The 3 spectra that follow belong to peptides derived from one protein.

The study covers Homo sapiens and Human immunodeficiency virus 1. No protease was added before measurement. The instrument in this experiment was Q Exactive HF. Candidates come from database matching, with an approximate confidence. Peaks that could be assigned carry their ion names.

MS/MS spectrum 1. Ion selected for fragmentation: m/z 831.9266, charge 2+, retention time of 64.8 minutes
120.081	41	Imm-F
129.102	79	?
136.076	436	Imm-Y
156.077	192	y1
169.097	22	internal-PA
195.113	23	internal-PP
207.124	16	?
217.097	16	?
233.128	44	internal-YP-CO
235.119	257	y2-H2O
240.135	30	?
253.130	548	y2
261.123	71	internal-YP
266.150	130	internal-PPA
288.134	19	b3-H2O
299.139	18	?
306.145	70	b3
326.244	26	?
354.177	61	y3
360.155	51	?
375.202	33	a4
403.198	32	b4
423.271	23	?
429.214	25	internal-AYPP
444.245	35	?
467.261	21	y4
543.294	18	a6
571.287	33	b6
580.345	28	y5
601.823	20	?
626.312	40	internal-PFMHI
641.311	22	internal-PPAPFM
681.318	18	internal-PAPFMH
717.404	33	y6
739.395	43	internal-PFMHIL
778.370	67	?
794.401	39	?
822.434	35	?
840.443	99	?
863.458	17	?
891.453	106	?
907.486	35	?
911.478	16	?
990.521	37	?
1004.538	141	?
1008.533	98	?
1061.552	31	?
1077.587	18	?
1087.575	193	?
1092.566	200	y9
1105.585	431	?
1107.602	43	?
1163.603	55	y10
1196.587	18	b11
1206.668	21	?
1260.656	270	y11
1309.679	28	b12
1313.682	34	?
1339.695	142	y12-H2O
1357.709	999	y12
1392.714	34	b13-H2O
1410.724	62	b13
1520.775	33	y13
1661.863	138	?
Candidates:
* AAYPPAPFMHILTPH (99%)

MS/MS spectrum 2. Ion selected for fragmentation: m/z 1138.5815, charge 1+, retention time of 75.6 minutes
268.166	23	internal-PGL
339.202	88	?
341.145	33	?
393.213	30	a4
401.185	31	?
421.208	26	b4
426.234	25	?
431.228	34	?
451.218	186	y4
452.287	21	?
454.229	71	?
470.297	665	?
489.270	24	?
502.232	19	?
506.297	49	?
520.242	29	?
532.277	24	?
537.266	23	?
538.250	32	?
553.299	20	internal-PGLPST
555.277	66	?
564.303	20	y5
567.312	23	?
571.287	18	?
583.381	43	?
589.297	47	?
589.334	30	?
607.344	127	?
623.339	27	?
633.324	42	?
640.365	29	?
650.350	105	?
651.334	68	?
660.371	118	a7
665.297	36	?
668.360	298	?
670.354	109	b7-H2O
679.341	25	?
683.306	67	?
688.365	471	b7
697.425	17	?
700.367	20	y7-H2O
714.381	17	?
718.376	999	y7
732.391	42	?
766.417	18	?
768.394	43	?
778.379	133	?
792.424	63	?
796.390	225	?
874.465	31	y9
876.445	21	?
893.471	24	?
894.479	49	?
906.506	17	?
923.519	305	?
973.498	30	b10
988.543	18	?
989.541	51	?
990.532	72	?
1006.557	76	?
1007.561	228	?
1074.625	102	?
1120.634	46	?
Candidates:
* YTGVPGLPSTF (99%)

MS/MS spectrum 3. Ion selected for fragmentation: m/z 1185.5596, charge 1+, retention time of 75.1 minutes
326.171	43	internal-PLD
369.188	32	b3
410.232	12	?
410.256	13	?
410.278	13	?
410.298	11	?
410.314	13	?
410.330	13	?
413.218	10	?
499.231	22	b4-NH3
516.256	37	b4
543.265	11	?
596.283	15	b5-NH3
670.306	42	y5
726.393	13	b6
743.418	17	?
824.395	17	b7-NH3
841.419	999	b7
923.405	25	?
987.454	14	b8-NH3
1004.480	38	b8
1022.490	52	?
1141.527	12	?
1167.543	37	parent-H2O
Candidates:
* (-17.03)-QTRFPLDYY (99%)

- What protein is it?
  Ubiquitin-associated protein 2-like (UBAP2L, Q14157, Homo sapiens).

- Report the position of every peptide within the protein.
  QTRFPLDYY (827-835), YTGVPGLPSTF (914-924), AAYPPAPFMHILTPH (1025-1039).

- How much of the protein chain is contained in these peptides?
  Of the 1087 residues in the protein, the peptides cover 35, or 3%.